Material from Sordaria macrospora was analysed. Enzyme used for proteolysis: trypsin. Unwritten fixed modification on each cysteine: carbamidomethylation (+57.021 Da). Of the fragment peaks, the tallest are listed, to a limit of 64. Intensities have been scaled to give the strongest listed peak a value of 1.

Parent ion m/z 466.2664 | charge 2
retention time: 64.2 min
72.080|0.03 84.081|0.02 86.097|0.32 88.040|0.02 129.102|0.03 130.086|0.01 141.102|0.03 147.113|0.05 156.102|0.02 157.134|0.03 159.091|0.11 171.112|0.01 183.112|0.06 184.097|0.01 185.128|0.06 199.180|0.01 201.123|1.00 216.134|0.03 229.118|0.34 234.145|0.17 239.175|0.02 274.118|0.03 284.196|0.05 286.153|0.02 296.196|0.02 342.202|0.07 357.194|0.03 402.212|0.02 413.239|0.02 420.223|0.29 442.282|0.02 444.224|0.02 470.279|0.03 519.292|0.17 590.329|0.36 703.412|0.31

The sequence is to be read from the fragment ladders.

Taking the precursor at m/z 466.2664 with its charge of 2+, we get a neutral mass of 930.518 Da.

y series read C-terminus first; origin at water plus a proton (19.018):
y1 147.113: +128.095 = K
y2 234.145: +87.032 = S
y3 420.223: +186.078 = W
y4 519.292: +99.069 = V
y5 590.329: +71.037 = A
y6 703.412: +113.083 = L/I
Between the last y ion and the whole peptide (MH+): 228.11 = a gap that could be D + L/I, or E + V

b ladder, starting at 1.007 for a proton, read from the N-terminus:
b2 229.118: +228.111 = a gap that could be D + L/I, or E + V, or M + P
b3 342.202: +113.084 = L/I
b4 413.239: +71.037 = A

The steps fix {228.111}LAVWSK, where a mass stands for residues that they leave open. Read L as L or I.

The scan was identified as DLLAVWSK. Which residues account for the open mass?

228.111 Da is DL, whose residues add up to 228.111.
Total: 930.517 Da calculated, 930.518 Da from the precursor.

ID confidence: 99%
Fragment annotation:
y1 147.11
y2 234.15
y3 420.22
y4 519.29
y5 590.33
y6 703.41
b2 229.12
b3 342.20
b4 413.24
y1-H2O 129.10
y1-NH3 130.09
y2-H2O 216.13
y3-H2O 402.21
a1 88.04
a2 201.12
int(LA-CO) 157.13
int(AV) 171.11
int(LA) 185.13
int(WS) 274.12
int(LAV) 284.20
int(VW) 286.15
int(AVW) 357.19
int(AVWS) 444.22
int(LAVW) 470.28
immonium V 72.08
immonium K-NH3 84.08
immonium L/I 86.10
immonium W 159.09